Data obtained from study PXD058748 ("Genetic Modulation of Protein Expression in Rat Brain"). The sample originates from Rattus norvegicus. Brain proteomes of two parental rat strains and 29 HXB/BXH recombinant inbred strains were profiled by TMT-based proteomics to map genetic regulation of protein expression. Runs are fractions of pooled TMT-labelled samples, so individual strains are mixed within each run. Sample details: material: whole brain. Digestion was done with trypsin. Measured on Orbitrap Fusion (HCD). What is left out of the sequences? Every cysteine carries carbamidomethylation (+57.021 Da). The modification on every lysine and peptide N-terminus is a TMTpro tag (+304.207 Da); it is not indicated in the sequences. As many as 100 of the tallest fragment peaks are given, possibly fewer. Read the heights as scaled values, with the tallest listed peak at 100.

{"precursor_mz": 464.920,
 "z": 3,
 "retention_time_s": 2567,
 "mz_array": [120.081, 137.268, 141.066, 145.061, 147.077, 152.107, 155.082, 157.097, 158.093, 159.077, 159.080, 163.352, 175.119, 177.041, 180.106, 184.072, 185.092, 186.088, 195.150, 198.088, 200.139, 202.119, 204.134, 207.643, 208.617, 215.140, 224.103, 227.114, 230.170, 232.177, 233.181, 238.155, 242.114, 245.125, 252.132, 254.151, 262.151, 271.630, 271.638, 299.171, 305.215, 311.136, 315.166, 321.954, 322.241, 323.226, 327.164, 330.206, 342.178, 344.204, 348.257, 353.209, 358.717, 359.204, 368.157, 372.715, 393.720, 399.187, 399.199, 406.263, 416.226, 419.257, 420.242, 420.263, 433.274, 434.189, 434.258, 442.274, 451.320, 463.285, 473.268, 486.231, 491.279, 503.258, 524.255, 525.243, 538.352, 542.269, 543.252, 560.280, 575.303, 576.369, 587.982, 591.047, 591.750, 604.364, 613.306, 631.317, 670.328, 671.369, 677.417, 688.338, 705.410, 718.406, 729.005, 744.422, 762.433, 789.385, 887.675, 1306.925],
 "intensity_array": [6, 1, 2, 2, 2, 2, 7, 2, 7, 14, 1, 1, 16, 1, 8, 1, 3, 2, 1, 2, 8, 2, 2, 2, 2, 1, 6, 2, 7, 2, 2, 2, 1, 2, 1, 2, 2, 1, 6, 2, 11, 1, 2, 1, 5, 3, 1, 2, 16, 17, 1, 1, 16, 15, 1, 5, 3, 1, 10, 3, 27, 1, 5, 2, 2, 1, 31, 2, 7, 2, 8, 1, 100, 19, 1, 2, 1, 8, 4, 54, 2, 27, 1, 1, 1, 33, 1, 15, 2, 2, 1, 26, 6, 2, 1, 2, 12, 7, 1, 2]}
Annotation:
internal TG-H2O 141.066
internal GS 145.061
internal GP 155.082
internal PS-CO 157.097
y(1)-NH3+ 158.093
internal TG 159.077
y(1)+ 175.119
y(3)++ 180.106
internal PS 185.092
internal GAG 186.088
y(4)++ 208.617
internal LT 215.140
internal SGP-H2O 224.103
internal SGP 242.114
y(2)-NH3+ 245.125
y(5)++ 252.132
y(2)+ 262.151
y(6)-H2O++ 271.638
whole tag 305.215
y(3)-NH3+ 342.178
y(3)+ 359.204
y(4)-NH3+ 399.199
a(1)+ 406.263
y(4)+ 416.226
b(1)+ 434.258
a(2)+ 463.285
b(2)-H2O+ 473.268
y(5)-NH3+ 486.231
b(2)+ 491.279
y(5)+ 503.258
y(6)-H2O+ 542.269
y(6)-NH3+ 543.252
y(6)+ 560.280
a(3)+ 576.369
b(3)+ 604.364
y(7)-H2O+ 613.306
y(7)+ 631.317
y(8)-H2O+ 670.328
a(4)+ 677.417
y(8)+ 688.338
b(4)+ 705.410
b(5)-H2O+ 744.422
b(5)+ 762.433
y(9)+ 789.385
Rank 1: EGLTGAGSGPSR
Confidence: near certain
Alternatives: -
Chemical formula: C51[13C]7H98N16[15N]2O21
Calculated monoisotopic mass: 1391.7329 Da
Intensity explained: 78%
Bonds covered: 11 of 11
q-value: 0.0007
Measured neutral mass: 1391.738 Da
Residues whose order the peaks leave open: none